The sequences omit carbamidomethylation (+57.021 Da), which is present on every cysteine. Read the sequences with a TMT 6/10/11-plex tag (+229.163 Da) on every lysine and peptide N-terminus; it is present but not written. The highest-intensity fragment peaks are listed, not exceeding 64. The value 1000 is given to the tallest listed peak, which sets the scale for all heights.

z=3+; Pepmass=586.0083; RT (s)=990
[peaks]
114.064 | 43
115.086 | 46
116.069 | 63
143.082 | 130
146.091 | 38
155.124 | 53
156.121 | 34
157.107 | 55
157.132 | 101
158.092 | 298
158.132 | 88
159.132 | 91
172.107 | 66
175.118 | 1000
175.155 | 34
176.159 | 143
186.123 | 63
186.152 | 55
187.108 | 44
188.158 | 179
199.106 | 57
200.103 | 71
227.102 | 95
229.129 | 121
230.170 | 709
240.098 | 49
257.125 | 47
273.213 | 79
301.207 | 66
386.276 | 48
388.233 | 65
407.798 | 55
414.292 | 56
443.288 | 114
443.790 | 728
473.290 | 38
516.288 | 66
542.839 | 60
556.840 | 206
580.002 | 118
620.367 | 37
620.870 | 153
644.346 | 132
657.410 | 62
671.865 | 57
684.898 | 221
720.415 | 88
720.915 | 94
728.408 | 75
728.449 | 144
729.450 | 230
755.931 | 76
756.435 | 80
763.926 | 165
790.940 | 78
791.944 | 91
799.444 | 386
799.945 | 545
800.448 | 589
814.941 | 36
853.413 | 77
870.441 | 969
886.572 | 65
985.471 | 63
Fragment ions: 115.086: AA-CO internal, 143.082: AA internal, 157.107: y1-H2O, 158.092: y1-NH3, 172.107: QA-CO internal, 175.118: y1, 199.106: PE-CO internal, 200.103: QA internal, 227.102: PE internal, 229.129: y2-NH3, 230.170: intact tag, 257.125: QQ internal, 273.213: a1, 301.207: b1, 386.276: b3(2+), 388.233: y4, 414.292: b2, 443.790: b4(2+), 473.290: KD internal, 516.288: y5, 556.840: b6(2+), 580.002: precursor-H2O(3+), 620.870: b7(2+), 644.346: y6, 671.865: y10(2+), 684.898: b8(2+), 720.415: b9(2+), 720.915: b9(2+)+i, 728.408: y11(2+), 755.931: b10(2+), 756.435: b10(2+)+i, 853.413: y8-NH3, 870.441: y8, 886.572: b4, 985.471: y9
What it could be:
* AIKDPEQQAAAR, confident, 99%
Mods: only the fixed ones
Matched intensity: 63%
Residues whose order the peaks leave open: P5-E6

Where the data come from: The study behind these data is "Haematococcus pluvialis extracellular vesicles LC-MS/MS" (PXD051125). Experimental condition: organism: Haematococcus pluvialis; material: extracellular vesicles from culture medium; treatment: high light (350 µmol/m2/s) and sodium acetate (45 mM) stress; extract: exosome protein extraction kit, tryptic peptides; method: TMT labelling, HPLC fractionation, LC-MS/MS. The protease here was trypsin.